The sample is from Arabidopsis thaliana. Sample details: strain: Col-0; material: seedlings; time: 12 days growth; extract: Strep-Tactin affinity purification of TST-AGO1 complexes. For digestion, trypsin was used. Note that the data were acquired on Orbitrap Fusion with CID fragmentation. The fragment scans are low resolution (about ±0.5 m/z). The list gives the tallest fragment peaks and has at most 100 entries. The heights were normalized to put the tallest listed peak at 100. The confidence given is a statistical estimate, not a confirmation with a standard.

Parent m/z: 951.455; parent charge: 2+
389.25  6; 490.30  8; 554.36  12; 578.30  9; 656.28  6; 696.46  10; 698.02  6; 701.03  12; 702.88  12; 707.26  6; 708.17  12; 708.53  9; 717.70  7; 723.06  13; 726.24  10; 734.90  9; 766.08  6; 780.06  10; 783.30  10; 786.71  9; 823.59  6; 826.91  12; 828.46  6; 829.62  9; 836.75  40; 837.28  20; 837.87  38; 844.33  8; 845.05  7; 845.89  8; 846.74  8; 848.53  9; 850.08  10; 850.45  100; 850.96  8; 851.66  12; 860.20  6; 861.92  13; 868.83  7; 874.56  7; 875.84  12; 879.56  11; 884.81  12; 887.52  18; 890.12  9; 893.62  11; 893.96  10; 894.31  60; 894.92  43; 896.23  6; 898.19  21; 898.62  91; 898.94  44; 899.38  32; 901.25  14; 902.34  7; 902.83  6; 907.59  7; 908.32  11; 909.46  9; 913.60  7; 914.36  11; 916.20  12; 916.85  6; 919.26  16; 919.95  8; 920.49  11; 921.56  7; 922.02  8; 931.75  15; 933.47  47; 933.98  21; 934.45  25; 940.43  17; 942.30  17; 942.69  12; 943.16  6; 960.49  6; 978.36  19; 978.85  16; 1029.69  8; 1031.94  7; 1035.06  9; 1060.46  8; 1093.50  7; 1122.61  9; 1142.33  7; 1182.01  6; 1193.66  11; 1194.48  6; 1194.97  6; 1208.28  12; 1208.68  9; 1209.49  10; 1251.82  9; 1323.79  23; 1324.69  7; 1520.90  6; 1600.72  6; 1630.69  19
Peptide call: SGSISFDTEKPGHTGEPR
P(correct): 0.99
Not ruled out: n/a
Modified residues: none
Molecular formula: C80H124N24O30
Theoretical neutral mass: 1900.8915 Da
Intensity explained: 20%
Bonds covered: 9 of 17
Peaks accounted for: y10^2+ = 554.36, y6 = 696.46, b14^2+ = 723.06, y8 = 850.45, y16^2+ = 879.56, y17-18^2+ = 898.94, precursor-18^2+ = 942.30, y9-18 = 960.49, y9 = 978.36, y11 = 1208.68, y12 = 1323.79, y12 iso1 = 1324.69, b16 = 1630.69